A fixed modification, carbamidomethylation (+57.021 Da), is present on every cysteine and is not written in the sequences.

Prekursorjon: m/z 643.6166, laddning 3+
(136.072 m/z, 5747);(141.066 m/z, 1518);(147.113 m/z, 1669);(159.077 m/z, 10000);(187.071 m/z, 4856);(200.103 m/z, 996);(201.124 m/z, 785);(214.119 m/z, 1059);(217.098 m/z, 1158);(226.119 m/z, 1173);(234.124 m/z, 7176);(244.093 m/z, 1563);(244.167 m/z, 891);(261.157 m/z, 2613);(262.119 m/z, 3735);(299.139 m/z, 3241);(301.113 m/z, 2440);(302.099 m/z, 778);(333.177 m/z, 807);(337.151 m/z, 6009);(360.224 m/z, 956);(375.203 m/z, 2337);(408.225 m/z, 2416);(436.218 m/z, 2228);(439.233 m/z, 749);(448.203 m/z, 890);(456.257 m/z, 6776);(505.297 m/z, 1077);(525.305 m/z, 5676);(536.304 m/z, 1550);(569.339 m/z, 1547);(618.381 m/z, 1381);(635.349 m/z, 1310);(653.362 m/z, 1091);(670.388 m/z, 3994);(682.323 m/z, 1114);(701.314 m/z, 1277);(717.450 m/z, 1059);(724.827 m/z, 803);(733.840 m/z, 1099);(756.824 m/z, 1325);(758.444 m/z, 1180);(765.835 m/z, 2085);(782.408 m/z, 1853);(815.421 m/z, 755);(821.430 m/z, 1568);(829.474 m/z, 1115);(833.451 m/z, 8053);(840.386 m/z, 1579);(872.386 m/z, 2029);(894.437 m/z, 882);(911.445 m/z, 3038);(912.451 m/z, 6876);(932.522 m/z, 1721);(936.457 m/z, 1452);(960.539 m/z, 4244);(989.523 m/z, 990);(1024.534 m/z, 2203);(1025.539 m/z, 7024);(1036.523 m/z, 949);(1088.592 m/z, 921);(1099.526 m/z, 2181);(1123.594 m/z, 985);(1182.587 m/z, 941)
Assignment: DAGGVEDGEYDWM(+15.99)KVNK (confidence 99%)
Modifications: oxidation on M13; Formula: C82H121N21O31S; Mass error: +1.1 ppm; Intensity explained: 24%; Backbone bonds with an ion: 10 of 16; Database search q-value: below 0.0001; Source protein: non-specific serine/threonine protein kinase (SMACR_06180, A0A8S8ZRN2); Residues: 286-302
Annotation:
159.077 → a2
187.071 → b2
261.157 → y2
301.113 → b4
375.203 → int M(+15.99)KV
1099.526 → y8
147.113 → y1
821.430 → y6
244.093 → b3
936.457 → y7
756.824 → y12-NH3++
635.349 → y5
214.119 → int GGV
360.224 → y3
302.099 → int EDG
Apparently also in the isolation window: YYDQVITGTVK, 2+, precursor 643.83. Ions: y5 505.297, y6 618.381, y7 717.450, y9 960.539, y10 1123.594

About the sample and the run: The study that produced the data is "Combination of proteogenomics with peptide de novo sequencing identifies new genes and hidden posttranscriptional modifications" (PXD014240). Organism(s): Sordaria macrospora. Recorded for this sample: strain: R19027 (wild type); genotype: wild type; genome: PRJNA391581; material: mycelium; time: 7 days; medium: BMM liquid medium; method: trypsin digestion, pH 8. Peptides were generated by digestion with trypsin.